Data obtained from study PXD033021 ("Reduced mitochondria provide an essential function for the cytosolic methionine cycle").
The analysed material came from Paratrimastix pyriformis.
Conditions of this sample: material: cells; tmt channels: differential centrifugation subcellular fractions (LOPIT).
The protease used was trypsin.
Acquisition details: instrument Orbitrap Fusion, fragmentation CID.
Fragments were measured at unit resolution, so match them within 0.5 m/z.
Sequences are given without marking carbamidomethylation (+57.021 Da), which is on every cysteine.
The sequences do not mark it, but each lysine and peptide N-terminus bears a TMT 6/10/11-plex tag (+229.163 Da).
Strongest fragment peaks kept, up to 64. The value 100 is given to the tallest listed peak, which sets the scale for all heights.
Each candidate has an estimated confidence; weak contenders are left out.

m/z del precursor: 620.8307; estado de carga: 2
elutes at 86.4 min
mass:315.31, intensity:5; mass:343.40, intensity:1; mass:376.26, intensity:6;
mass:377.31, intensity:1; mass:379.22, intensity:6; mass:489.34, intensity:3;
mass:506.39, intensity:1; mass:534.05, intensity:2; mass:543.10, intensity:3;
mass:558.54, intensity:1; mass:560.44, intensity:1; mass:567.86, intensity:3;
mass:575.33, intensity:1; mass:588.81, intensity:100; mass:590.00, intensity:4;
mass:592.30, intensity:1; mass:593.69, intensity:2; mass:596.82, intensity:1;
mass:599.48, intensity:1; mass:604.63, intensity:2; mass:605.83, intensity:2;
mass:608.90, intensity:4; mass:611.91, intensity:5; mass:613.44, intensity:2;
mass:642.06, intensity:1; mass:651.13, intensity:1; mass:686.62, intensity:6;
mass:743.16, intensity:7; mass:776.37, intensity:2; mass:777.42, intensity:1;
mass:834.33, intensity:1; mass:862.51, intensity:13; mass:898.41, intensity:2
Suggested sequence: LYLQDGM[+15.9949]R
Confidence: 0.90
Mods: oxidation on M7 | Elemental formula: C51[13C]4H90N13[15N]O16S | Matched intensity: 16% | Backbone bonds with an ion: 1 of 7 | Species: Paratrimastix pyriformis | Precursor neutral mass: 1239.647 Da | Stretches of unproven order: L1-D5, G6-R8
Peaks accounted for:
mz,ion
315.31,a1+
379.22,y3+
489.34,b2-NH3+
611.91,p-H2O++
862.51,b5+